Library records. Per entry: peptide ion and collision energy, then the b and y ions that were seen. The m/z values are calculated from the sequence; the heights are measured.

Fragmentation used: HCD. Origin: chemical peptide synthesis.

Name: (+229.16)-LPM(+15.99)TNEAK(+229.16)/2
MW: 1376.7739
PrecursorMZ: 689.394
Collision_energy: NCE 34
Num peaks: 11
343.2543 100 b1
376.2757 12 y1
440.3070 1 b2
447.3128 16 y2
518.2708 16 y7++
576.3555 5 y3
587.3424 1 b3
690.3984 96 y4
791.4460 7 y5
931.4756 1 b6
1035.5342 14 y7

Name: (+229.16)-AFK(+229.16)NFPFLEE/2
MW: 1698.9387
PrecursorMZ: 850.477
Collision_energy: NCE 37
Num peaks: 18
148.0604 2 y1
277.1030 2 y2
301.2073 13 b1
390.1871 2 y3
448.2757 6 b2
533.8261 100 b5++
582.3525 20 b6++
634.3083 8 y5
655.8867 93 b7++
712.4288 29 b8++
776.9500 21 b9++
781.3767 2 y6
805.5336 6 b3
919.5765 20 b4
1066.6450 14 b5
1252.6775 2 y8
1310.7661 4 b7
1399.7460 2 y9

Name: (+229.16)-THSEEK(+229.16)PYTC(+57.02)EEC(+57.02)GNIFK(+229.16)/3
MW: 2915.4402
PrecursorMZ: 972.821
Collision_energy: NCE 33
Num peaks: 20
331.2179 39 b1
376.2757 100 y1
468.2768 24 b2
523.3442 91 y2
555.3088 14 b3
585.8296 81 b6++
636.4282 22 y3
684.3514 12 b4
715.8876 34 b8++
766.4115 22 b9++
807.4926 41 y5
813.3940 33 b5
910.9481 43 b11++
975.4694 38 b12++
1117.0553 15 y14++
1141.0170 13 b15++
1170.6519 14 b6
1197.5590 20 b16++
1225.0927 19 y16++
1225.6084 29 y8

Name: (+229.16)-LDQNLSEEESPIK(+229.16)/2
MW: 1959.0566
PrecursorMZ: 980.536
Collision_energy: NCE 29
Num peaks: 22
343.2543 25 b1
376.2757 91 y1
458.2812 100 b2
489.3598 4 y2
586.3398 10 b3
586.4125 70 y3
673.4446 49 y4
700.3827 29 b4
802.4872 20 y5
813.4668 32 b5
900.4988 15 b6
931.5298 23 y6
1029.5414 19 b7
1060.5724 10 y7
1147.6044 29 y8
1158.5840 14 b8
1260.6885 9 y9
1287.6266 21 b9
1374.6586 18 b10
1502.7899 14 y11
1584.7954 9 b12
1617.8169 4 y12

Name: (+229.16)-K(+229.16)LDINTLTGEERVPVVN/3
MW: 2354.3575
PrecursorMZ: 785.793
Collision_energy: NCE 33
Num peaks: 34
133.0608 14 y1
232.1292 11 y2
294.2177 5 b1++
350.7597 4 b2++
408.2732 100 b3++
428.2504 7 y4
464.8152 9 b4++
521.8367 36 b5++
527.3188 1 y5
572.3605 46 b6++
587.4281 5 b1
628.9026 28 b7++
679.4264 16 b8++
683.4199 3 y6
707.9371 5 b9++
772.4584 13 b10++
812.4625 9 y7
815.5391 7 b3
836.9797 4 b11++
915.0303 6 b12++
928.6232 1 b4
941.5051 2 y8
964.5645 5 b13++
998.5266 12 y9
1013.0909 1 b14++
1042.6661 3 b5
1062.6251 16 b15++
1099.5742 26 y10
1112.1593 4 b16++
1143.7137 2 b6
1212.6583 6 y11
1313.7059 3 y12
1427.7489 3 y13
1540.8330 3 y14

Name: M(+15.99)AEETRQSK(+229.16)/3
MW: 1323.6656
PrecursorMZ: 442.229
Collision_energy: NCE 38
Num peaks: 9
219.0798 12 b2
374.2374 14 y4++
376.2757 24 y1
424.7612 100 y5++
463.3078 31 y2
489.2825 65 y6++
553.8038 87 y7++
589.3223 64 y8++
591.3663 27 y3

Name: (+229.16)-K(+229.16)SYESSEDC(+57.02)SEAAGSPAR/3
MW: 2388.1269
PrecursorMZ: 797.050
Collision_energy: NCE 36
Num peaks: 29
175.1190 16 y1
294.2177 5 b1++
337.7337 13 b2++
343.2088 13 y3
419.2654 16 b3++
430.2408 5 y4
483.7867 44 b4++
487.2623 30 y5
527.3027 24 b5++
558.2994 32 y6
570.8187 18 b6++
629.3365 51 y7
635.3400 33 b7++
692.8535 100 b8++
758.3792 25 y8
772.8688 20 b9++
816.3848 22 b10++
845.4112 25 y9
880.9061 49 b11++
916.4247 27 b12++
951.9432 17 b13++
966.5660 5 b4
980.4539 8 b14++
1005.4418 32 y10
1023.9700 8 b15++
1120.4688 20 y11
1336.5433 5 y13
1384.6997 6 b8
1423.5754 16 y14

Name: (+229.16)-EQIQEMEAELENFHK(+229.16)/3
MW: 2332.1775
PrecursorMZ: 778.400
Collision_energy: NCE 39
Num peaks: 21
257.1710 21 y2++
330.7052 3 y3++
359.2128 22 b1
376.2757 89 y1
387.7266 2 y4++
487.2714 65 b2
513.3347 53 y2
600.3555 55 b3
660.4031 18 y3
728.4140 55 b4
774.4460 16 y4
857.4566 100 b5
903.4886 11 y5
988.4971 26 b6
1016.5726 5 y6
1117.5397 24 b7
1145.6152 5 y7
1188.5768 15 b8
1317.6194 15 b9
1345.6949 2 y9
1430.7035 2 b10

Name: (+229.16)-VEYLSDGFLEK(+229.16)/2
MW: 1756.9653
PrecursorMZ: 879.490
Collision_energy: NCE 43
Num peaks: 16
329.2386 72 b1
376.2757 54 y1
458.2812 100 b2
505.3183 19 y2
618.4024 10 y3
621.3445 35 b3
734.4286 12 b4
765.4708 2 y4
821.4606 4 b5
822.4922 15 y5
936.4876 13 b6
937.5192 9 y6
993.5090 8 b7
1024.5513 5 y7
1137.6353 1 y8
1140.5775 3 b8

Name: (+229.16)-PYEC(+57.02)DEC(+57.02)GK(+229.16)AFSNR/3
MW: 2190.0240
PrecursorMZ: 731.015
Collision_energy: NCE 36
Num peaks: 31
175.1190 47 y1
289.1619 5 y2
327.2230 2 b1
376.1939 12 y3
476.2823 2 y6++
490.2863 18 b2
504.7930 9 y7++
523.2623 11 y4
584.8083 30 y8++
594.2994 17 y5
619.3289 32 b3
649.3297 100 y9++
706.8431 6 y10++
779.3596 11 b4
786.8585 33 y11++
799.3732 29 b9++
834.8917 27 b10++
851.3798 18 y12++
894.3865 86 b5
908.4260 16 b11++
932.9114 18 y13++
951.9420 9 b12++
1008.9634 68 b13++
1023.4291 21 b6
1168.6095 8 y8
1183.4597 4 b7
1240.4812 3 b8
1297.6520 8 y9
1412.6790 5 y10
1572.7096 3 y11
1864.8156 3 y13

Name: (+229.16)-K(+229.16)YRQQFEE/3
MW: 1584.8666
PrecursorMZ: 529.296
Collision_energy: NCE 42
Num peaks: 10
148.0604 45 y1
294.2177 13 b1++
375.7494 23 b2++
453.7999 45 b3++
517.8292 100 b4++
581.8585 45 b5++
655.3927 12 b6++
719.9140 10 b7++
836.3897 7 y6
999.4531 10 y7

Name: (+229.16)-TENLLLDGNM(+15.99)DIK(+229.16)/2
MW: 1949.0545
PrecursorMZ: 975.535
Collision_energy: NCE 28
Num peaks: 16
331.2179 8 b1
376.2757 58 y1
460.2605 21 b2
489.3598 85 y2
574.3034 11 b3
604.3867 10 y3
687.3875 38 b4
800.4716 37 b5
913.5556 38 b6
922.4865 71 y6
1028.5825 100 b7
1037.5134 21 y7
1150.5975 14 y8
1199.6470 10 b9
1263.6816 12 y9
1461.7092 27 b11

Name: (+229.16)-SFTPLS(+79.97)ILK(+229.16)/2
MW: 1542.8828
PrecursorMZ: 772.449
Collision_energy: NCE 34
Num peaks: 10
317.2022 33 b1
376.2757 65 y1
464.2707 39 b2
489.3598 30 y2
490.2932 2 y6++
565.3184 100 b3
602.4438 27 y3
769.4422 4 y4
775.4551 12 b5
979.5790 8 y6

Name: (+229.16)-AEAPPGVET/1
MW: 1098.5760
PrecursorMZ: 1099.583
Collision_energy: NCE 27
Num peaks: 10
301.2073 4 b1
430.2499 19 b2
501.2870 57 b3
502.2508 4 y5
598.3398 19 b4
599.3035 100 y6
670.3406 6 y7
752.4140 5 b6
851.4824 17 b7
980.5250 15 b8